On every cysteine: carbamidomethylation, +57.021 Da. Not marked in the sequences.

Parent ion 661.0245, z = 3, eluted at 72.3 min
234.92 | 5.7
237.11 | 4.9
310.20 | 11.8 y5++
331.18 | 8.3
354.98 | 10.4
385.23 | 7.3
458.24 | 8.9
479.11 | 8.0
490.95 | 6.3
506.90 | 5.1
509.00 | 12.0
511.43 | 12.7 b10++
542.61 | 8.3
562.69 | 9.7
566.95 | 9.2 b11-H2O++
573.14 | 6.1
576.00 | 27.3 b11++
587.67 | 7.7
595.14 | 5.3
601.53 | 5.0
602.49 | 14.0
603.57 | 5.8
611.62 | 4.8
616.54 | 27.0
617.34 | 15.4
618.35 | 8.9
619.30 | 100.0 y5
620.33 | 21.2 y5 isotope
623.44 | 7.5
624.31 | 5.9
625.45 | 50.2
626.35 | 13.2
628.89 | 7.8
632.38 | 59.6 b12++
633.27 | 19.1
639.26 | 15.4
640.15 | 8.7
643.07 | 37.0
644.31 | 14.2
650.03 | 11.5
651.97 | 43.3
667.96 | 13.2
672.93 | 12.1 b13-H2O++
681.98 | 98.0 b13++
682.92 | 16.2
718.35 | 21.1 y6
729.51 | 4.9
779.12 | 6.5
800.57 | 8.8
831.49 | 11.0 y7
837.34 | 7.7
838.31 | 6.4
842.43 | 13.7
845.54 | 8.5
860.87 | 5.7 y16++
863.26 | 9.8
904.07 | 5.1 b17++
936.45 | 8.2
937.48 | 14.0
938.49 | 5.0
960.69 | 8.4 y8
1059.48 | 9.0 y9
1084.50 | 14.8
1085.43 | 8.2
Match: LM(ox)ASHPGLVVELVPM(ox)VTR - probable
Modified residues: oxidation on M2 and oxidation on M15
Molecular formula: C87H149N23O25S2
Monoisotopic mass: 1980.0536 Da
Error: -1.0 ppm
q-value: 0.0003
Protein match: Porphobilinogen deaminase (hemC, Q8XAP3)
Protein positions: 27-44
Observed mass: 1980.052 Da
Order taken from the database: L1-M2, A3-V9, P14-T17

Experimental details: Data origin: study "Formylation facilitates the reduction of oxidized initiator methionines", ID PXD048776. The analysed material came from Escherichia coli. Sample conditions: method: C18 nanoLC, Orbitrap Fusion Lumos, positive mode, DDA CID. Protein digestion was performed with trypsin. Method used for fragmentation: CID. MS2 resolution: low (0.5 m/z tolerance).